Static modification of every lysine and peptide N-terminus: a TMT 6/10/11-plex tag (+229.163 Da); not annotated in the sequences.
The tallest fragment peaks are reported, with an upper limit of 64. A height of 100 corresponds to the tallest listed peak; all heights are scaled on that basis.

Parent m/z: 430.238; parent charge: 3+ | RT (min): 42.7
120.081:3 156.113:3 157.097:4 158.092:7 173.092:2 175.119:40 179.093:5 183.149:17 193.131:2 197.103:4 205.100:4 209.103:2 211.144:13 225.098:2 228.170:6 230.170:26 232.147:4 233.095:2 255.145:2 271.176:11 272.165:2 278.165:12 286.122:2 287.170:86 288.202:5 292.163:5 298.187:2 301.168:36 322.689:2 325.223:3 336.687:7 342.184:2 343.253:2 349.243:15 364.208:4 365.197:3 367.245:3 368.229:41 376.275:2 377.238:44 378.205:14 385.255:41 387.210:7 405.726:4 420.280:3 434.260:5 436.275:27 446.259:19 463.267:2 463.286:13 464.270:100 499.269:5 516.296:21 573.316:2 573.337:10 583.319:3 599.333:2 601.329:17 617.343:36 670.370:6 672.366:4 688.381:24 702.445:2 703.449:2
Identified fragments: {"120.081": "imm(F)", "158.092": "y1-NH3", "173.092": "AT internal", "175.119": "y1", "183.149": "PL-CO internal", "193.131": "y3²⁺", "197.103": "SH-CO internal", "205.100": "TM-CO internal", "209.103": "HA internal", "211.144": "PL internal", "225.098": "SH internal", "230.170": "cleaved tag", "233.095": "TM internal", "271.176": "y2-NH3", "288.202": "y2", "292.163": "b3-H2O²⁺", "301.168": "b3²⁺", "336.687": "b4²⁺", "342.184": "MPL internal", "349.243": "a1", "367.245": "y3-H2O", "368.229": "y3-NH3", "377.238": "b1", "378.205": "b5-H2O²⁺", "385.255": "y3", "387.210": "b5²⁺", "436.275": "a2", "446.259": "b2-H2O", "464.270": "b2", "499.269": "y4-NH3", "516.296": "y4", "573.337": "a3", "583.319": "b3-H2O", "599.333": "y5-H2O", "601.329": "b3", "617.343": "y5", "670.370": "y6-H2O", "672.366": "b4", "688.381": "y6"}
Candidate: FSHATMPLR - very high
Modified residues: only the fixed ones
Chemical formula: C55[13C]4H94N15[15N]O14S
Calculated monoisotopic mass: 1287.6961 Da
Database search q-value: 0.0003
Observed mass: 1287.692 Da

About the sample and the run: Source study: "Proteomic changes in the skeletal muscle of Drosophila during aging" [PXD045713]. The sample analysed here came from Drosophila melanogaster. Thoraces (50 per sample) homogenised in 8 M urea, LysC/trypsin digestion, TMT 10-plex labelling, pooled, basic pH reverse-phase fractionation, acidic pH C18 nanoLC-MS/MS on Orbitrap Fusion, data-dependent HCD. Experimental condition: run type: fraction series; strain: w1118; material: thorax (skeletal muscle), male; mixed conditions: age 1 week and 8 weeks; fraction: 3. Digestion of the proteins employed trypsin. How were the spectra acquired? On Orbitrap Fusion, using HCD.